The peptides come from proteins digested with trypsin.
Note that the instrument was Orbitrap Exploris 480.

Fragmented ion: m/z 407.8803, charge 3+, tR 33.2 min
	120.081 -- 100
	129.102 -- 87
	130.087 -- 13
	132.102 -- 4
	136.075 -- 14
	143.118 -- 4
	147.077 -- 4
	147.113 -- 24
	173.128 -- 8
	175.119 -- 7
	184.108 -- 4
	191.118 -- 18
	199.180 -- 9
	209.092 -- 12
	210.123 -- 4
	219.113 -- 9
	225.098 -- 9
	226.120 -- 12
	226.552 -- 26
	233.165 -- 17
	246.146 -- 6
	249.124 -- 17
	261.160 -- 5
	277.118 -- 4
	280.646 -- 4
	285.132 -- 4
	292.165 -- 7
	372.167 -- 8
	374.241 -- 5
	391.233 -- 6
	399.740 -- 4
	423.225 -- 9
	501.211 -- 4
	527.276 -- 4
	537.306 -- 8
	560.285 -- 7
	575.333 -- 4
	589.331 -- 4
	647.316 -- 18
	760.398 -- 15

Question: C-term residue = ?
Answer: Residue: lysine (K).

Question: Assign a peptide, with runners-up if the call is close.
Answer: DKAFISHFEK
Conf.: 99%
Other candidates: none close

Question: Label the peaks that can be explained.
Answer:
F immonium	120.08
y1-H2O+	129.10
y1+	147.11
y5+	647.32
y6+	760.40
y1-NH3+	130.09
b2-H2O+	226.12
y3+	423.23
int. SHF	372.17
y4+	560.29
int. SHFE	501.21
y4++	280.65

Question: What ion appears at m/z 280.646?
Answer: For m/z 280.646, the assignment is y4++: the last 4 residues (HFEK), charge 2+.

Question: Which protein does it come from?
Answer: Uncharacterized protein (CBS1_10085, A0AAE5XDH5), residues 115 to 124.

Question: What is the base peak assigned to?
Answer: m/z 120.081 is due to F immonium, that is, the immonium ion of phenylalanine.

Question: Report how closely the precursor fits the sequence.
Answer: The error is +0.1 ppm, given a calculated m/z of 407.8803.